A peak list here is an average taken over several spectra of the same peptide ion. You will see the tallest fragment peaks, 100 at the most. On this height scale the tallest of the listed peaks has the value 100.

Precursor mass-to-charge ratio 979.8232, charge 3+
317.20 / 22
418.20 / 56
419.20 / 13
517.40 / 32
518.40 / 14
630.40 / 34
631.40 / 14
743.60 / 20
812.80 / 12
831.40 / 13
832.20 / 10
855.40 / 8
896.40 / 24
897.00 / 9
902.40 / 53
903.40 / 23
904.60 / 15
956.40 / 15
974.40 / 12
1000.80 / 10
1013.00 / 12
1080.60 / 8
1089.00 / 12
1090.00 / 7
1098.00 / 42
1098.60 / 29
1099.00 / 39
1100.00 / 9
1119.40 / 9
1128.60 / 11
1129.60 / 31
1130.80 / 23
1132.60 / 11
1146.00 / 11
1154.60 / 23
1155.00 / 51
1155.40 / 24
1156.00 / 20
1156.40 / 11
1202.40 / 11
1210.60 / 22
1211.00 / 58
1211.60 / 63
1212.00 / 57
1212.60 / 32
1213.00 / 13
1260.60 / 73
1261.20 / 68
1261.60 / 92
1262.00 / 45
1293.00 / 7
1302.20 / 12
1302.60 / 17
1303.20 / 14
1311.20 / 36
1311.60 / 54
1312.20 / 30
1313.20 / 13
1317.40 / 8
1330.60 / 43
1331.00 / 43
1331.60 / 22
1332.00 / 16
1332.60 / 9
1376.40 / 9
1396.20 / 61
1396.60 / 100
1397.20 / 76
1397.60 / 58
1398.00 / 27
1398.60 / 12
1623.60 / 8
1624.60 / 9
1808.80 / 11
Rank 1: Q[Gln->pyro-Glu]TAPIHAEAPEFTDMSVEQEILVTGIK
Reliability: high
Mods: cyclisation to pyroglutamate on Q1
Theoretical neutral mass: 2936.4477 Da
Explained intensity: 39%
Residues the ladder does not order: Q1-E8, P10-E11, F12-V17, E18-E20, G25-I26
Assigned peaks: y3 at 317.20, y4 at 418.20, y4 iso1 at 419.20, y5 at 517.40, y5 iso1 at 518.40, y6 at 630.40, y6 iso1 at 631.40, y7 at 743.60, b8 at 831.40, b9 at 902.40, b9 iso1 at 903.40, b20-H2O^2 at 1089.00, b20^2 at 1098.00, b11 at 1128.60, y10 at 1129.60, b21^2 at 1155.00, b22^2 at 1211.00, b23^2 at 1260.60, b24-H2O^2 at 1302.20, b24^2 at 1311.60, b25-H2O^2 at 1330.60, b26^2 at 1396.60, b17 at 1808.80

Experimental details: Species sampled: Danio rerio. Fragmentation | CID. The fragment scans are low resolution (about ±0.5 m/z).